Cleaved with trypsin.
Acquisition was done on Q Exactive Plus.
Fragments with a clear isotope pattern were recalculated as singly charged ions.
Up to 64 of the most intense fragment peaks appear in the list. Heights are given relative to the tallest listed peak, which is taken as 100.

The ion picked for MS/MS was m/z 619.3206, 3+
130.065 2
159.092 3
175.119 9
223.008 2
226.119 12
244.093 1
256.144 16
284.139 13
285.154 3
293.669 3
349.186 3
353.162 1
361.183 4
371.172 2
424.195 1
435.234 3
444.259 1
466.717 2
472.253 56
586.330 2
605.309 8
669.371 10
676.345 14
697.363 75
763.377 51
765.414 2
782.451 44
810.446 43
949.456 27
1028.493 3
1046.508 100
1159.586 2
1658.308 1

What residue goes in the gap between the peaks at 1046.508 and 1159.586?
Measured gap 113.078 versus residue mass 113.084: a match to leucine or isoleucine (L/I).

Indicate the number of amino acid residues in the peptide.
Length: 16 residues.

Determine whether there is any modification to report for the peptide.
No modifications to list.

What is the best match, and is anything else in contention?
RDSLPQLPWSAMLGER, confident, 99%

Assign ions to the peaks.
175.12 y1; 361.18 y3; 605.31 y5; 676.35 y6; 763.38 y7; 949.46 y8; 1046.51 y9; 1159.59 y10; 472.25 b4; 285.15 b5 2+; 697.36 b6; 349.19 b6 2+; 810.45 b7; 466.72 y8-NH3 2+; 1028.49 y9-H2O; 444.26 a4; 669.37 a6; 782.45 a7; 226.12 int(PQ); 256.14 int(PW-CO); 284.14 int(PW); 353.16 int(PWS-H2O); 371.17 int(PWS); 159.09 imm W

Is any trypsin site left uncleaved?
1, after R1.